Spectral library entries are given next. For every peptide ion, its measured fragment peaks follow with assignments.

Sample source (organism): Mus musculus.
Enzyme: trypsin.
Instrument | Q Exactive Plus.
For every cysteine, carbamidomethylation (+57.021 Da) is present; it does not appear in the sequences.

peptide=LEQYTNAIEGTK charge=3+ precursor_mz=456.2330
(434.224 | 1.000) y4+
(120.081 | 0.722)
(416.213 | 0.715) y4-H2O+
(305.181 | 0.713) y3+
(147.113 | 0.577) y1+
(215.139 | 0.572) a2+
(243.133 | 0.561) b2+
(547.309 | 0.554) y5+
(129.102 | 0.520) y1-H2O+
(101.071 | 0.518) imm(Q)
(136.076 | 0.459) imm(Y)
(371.192 | 0.435) b3+
(648.294 | 0.395)
(618.349 | 0.356) y6+
(102.055 | 0.319) imm(E)
(561.263 | 0.314)
(798.410 | 0.272)
(248.161 | 0.271) y2+
(432.221 | 0.270)
(157.133 | 0.251) AI-CO internal
(130.086 | 0.240) y1-NH3+
(303.177 | 0.215)
(240.094 | 0.205)
(795.357 | 0.195)
(330.127 | 0.193)
(770.417 | 0.185)
(397.213 | 0.181)
(732.394 | 0.172) y7+
(534.254 | 0.170) b4+
(312.118 | 0.164)
(355.196 | 0.163)
(175.119 | 0.162)
(185.128 | 0.144) AI internal
(727.369 | 0.139)
(230.150 | 0.135) y2-H2O+
(241.081 | 0.131)
(264.133 | 0.128)
(185.164 | 0.127)
(309.149 | 0.127)
(398.202 | 0.120)
Confidence in the match: 99%

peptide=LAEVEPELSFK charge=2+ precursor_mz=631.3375
(720.380 | 1.000) y6+
(185.128 | 0.858) b2+
(102.055 | 0.666) imm(E)
(157.133 | 0.666) a2+
(216.097 | 0.567)
(136.075 | 0.542)
(329.179 | 0.475)
(656.356 | 0.431)
(120.080 | 0.429) imm(F)
(129.102 | 0.396) y1-H2O+
(293.112 | 0.362)
(314.170 | 0.335) b3+
(201.122 | 0.333)
(948.494 | 0.304) y8+
(1077.542 | 0.292) y9+
(849.422 | 0.284) y7+
(147.112 | 0.280) y1+
(227.101 | 0.272)
(185.164 | 0.269)
(360.686 | 0.252)
(831.413 | 0.241) y7-H2O+
(721.370 | 0.234)
(672.364 | 0.230)
(265.117 | 0.224)
(233.164 | 0.223)
(201.086 | 0.221)
(261.158 | 0.214)
(227.174 | 0.208)
(199.070 | 0.207)
(381.211 | 0.203) y3+
(272.170 | 0.200)
(229.118 | 0.199)
(175.118 | 0.197)
(407.231 | 0.193)
(494.295 | 0.188) y4+
(199.107 | 0.185)
(213.159 | 0.180)
(193.097 | 0.166)
(105.066 | 0.160)
(1148.551 | 0.152)
Confidence in the match: 99%

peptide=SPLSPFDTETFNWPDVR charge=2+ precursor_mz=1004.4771
(1623.740 | 1.000) y13+
(274.187 | 0.878) y2+
(298.175 | 0.515) b3+
(185.091 | 0.396) b2+
(1264.606 | 0.393) y10+
(280.165 | 0.392) b3-H2O+
(486.266 | 0.367) y4+
(1710.780 | 0.329) y14+
(157.097 | 0.316) a2+
(385.208 | 0.310) b4+
(367.197 | 0.301) b4-H2O+
(1034.504 | 0.274) y8+
(1163.552 | 0.262) y9+
(1379.633 | 0.249) y11+
(683.840 | 0.240)
(1366.679 | 0.224)
(175.118 | 0.207) y1+
(942.504 | 0.207)
(1526.694 | 0.202) y12+
(672.348 | 0.199) y5+
(360.155 | 0.197) PFD internal
(228.134 | 0.169)
(913.472 | 0.108)
(183.148 | 0.101) PL-CO internal
(1265.592 | 0.101)
(1527.672 | 0.095)
(357.212 | 0.094) a4+
(933.446 | 0.093) y7+
(286.139 | 0.089)
(1823.837 | 0.087) y15+
(217.133 | 0.083)
(254.113 | 0.082)
(211.144 | 0.077) PL internal
(2064.007 | 0.072)
(812.379 | 0.069) y13++
(925.503 | 0.065)
(447.181 | 0.063)
(786.387 | 0.063) y6+
(914.461 | 0.061)
(201.122 | 0.060) LS internal
Confidence in the match: 99%

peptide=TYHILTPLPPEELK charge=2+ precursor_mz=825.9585
(712.387 | 1.000) y6+
(402.176 | 0.973) b3+
(922.523 | 0.433) y8+
(1136.653 | 0.320) y10+
(129.102 | 0.275) y1-H2O+
(515.262 | 0.261) b4+
(1023.574 | 0.238) y9+
(1164.579 | 0.162)
(628.343 | 0.160) b5+
(384.166 | 0.153) b3-H2O+
(223.155 | 0.148) HI-CO internal
(1291.609 | 0.140)
(603.319 | 0.135)
(147.112 | 0.133) y1+
(251.149 | 0.133) HI internal
(1165.568 | 0.133)
(136.075 | 0.120) imm(Y)
(453.197 | 0.117) PPEE internal
(1249.737 | 0.115) y11+
(729.389 | 0.115) b6+
(694.384 | 0.115)
(260.196 | 0.111) y2+
(1024.565 | 0.107)
(212.103 | 0.101)
(216.097 | 0.065)
(120.080 | 0.060)
(487.265 | 0.052) a4+
(324.154 | 0.051) PPE internal
(129.066 | 0.051)
(936.460 | 0.051)
(711.379 | 0.048) b6-H2O+
(615.340 | 0.048) y5+
(175.118 | 0.047)
(346.222 | 0.042)
(818.319 | 0.041)
(1066.516 | 0.041)
(447.267 | 0.040)
(233.129 | 0.039)
(389.239 | 0.037) y3+
(566.281 | 0.037) PPEEL internal
Confidence in the match: 99%

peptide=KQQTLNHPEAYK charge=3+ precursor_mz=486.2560
(129.102 | 1.000) y1-H2O+
(110.071 | 0.759) imm(H)
(607.307 | 0.705) y5+
(147.113 | 0.394) y1+
(130.086 | 0.352) y1-NH3+
(298.139 | 0.329) PEA internal
(136.076 | 0.300) imm(Y)
(588.306 | 0.245)
(304.157 | 0.203) y5++
(381.212 | 0.201) y3+
(310.176 | 0.182) y2+
(538.775 | 0.175) b9++
(227.103 | 0.158) PE internal
(185.092 | 0.141)
(713.391 | 0.138) b6+
(696.366 | 0.134) b6-NH3+
(294.658 | 0.131)
(386.701 | 0.117)
(510.257 | 0.116) y4+
(772.392 | 0.115)
(530.262 | 0.110) b9-NH3++
(433.207 | 0.106)
(480.581 | 0.103) p-NH3+++
(850.452 | 0.102) b7+
(240.133 | 0.095) b2-NH3+
(858.402 | 0.094) y7+
(592.293 | 0.093) y10-NH3++
(1072.542 | 0.092) y9+
(656.320 | 0.092) y11-NH3++
(101.071 | 0.087) imm(Q)
(461.202 | 0.082) PEAY internal
(574.295 | 0.082) b10++
(591.794 | 0.079) y10-H2O++
(833.423 | 0.076) b7-NH3+
(199.107 | 0.072) PE-CO internal
(411.732 | 0.069)
(744.362 | 0.069) y6+
(257.161 | 0.069) b2+
(240.097 | 0.068)
(239.149 | 0.067) b2-H2O+
Confidence in the match: 99%